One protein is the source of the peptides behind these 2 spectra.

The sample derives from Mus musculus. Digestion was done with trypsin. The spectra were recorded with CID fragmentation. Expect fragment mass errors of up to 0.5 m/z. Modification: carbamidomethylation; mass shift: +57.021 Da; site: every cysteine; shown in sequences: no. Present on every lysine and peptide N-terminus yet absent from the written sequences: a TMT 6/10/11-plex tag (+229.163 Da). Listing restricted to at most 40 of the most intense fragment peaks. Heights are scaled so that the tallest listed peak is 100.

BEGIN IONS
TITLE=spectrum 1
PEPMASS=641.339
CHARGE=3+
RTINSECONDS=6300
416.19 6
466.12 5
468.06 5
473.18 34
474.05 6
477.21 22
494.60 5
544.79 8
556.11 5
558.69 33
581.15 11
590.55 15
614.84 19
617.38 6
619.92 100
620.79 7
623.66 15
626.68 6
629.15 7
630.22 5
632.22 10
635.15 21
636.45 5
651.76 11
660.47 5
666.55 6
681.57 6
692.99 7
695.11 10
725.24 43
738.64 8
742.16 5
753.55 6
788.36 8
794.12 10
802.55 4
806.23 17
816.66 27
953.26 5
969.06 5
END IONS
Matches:
* ADWLTHYWM[Oxidation]PK, 0.99
Matched peaks: {"473.18": "y2", "619.92": "y3", "806.23": "y4", "416.19": "b2", "953.26": "b6", "477.21": "b6²⁺", "558.69": "b7²⁺", "725.24": "b9²⁺", "651.76": "b8²⁺ or y8-H2O²⁺", "474.05": "y2 iso1", "620.79": "y3 iso1"}

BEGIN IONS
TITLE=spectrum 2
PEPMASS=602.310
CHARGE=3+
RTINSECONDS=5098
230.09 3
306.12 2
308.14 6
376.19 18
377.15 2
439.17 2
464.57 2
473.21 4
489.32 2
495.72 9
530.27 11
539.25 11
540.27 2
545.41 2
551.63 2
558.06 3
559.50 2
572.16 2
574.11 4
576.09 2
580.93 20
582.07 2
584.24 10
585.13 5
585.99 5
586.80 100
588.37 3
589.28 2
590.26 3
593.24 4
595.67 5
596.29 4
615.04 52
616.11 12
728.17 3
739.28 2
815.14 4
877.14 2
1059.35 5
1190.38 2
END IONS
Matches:
* FSSYYLSLPPDMR, 0.99
Matched peaks: {"306.12": "y2", "615.04": "y5", "308.14": "y5²⁺", "728.17": "y6", "815.14": "y7", "877.14": "b5", "495.72": "b6²⁺", "539.25": "b7²⁺", "1190.38": "b8", "595.67": "b8²⁺", "1059.35": "b7-H2O", "530.27": "b7-H2O²⁺", "586.80": "b8-H2O²⁺", "616.11": "y5 iso1"}

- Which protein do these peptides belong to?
  Asparagine synthetase [glutamine-hydrolyzing] (Asns, Q61024).

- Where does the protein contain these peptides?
  FSSYYLSLPPDMR (425-437), ADWLTHYWMPK (530-540).

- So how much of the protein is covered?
  Coverage 4% (24/561 residues).